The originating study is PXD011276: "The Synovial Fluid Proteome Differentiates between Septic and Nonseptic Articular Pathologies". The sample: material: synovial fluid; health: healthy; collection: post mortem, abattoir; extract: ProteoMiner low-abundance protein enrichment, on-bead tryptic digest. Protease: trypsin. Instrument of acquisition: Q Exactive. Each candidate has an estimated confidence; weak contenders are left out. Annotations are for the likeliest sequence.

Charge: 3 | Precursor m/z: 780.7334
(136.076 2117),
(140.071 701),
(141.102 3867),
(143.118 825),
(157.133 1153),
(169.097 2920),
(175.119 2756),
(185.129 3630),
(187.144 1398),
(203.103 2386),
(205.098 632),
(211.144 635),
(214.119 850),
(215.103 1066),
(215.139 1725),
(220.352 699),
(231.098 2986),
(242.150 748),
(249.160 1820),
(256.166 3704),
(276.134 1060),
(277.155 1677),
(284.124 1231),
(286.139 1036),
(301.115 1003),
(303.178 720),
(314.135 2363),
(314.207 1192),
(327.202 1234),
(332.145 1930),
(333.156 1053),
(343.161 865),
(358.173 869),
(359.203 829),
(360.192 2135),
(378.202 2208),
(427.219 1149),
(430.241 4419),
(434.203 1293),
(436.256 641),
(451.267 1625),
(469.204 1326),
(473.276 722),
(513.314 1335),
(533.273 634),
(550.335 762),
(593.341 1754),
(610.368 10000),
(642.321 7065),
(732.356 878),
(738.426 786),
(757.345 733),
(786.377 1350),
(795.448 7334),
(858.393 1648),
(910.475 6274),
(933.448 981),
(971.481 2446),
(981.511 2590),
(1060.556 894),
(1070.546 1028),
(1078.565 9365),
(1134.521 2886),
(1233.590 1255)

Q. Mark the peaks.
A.
y1 +R 175.119
y2 +Q 303.178
y4 +PI 513.314
y5 +P 610.368
y6 +Q 738.426
y7 +G 795.448
y8 +N[Deamidated] 910.475
y9 +A 981.511
y10 +P 1078.565
b2 +TE 231.098
b3 +T 332.145
y5-NH3 593.341
b3-H2O 314.135
b4-H2O 427.219
b7-H2O 732.356
a2 203.103
internal PA-CO 141.102
internal PA 169.097
internal TI-CO 187.144
internal GF 205.098
internal PI 211.144
internal VD 215.103
internal TI 215.139
internal IQ 242.150
internal FQ 276.134
internal PAN[Deamidated] 284.124
internal VDA 286.139
internal N[Deamidated]GQ 301.115
internal GFQ 333.156
internal QVD 343.161
internal TGFQ 434.203
internal QPPI 436.256
internal PAN[Deamidated]GQ 469.204

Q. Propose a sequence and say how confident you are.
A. TETITGFQVDAVPAN[Deamidated]GQPPIQR - 99%

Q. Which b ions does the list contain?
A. b2 and b3.

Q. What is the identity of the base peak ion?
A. It is y5 at m/z 610.368: the last 5 residues (PPIQR), charge 1+.

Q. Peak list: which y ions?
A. y1, y2, y4, y5, y6, y7, y8, y9 and y10.

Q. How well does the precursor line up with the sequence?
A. That is an error of +1.1 ppm, since the calculated m/z is 780.7325.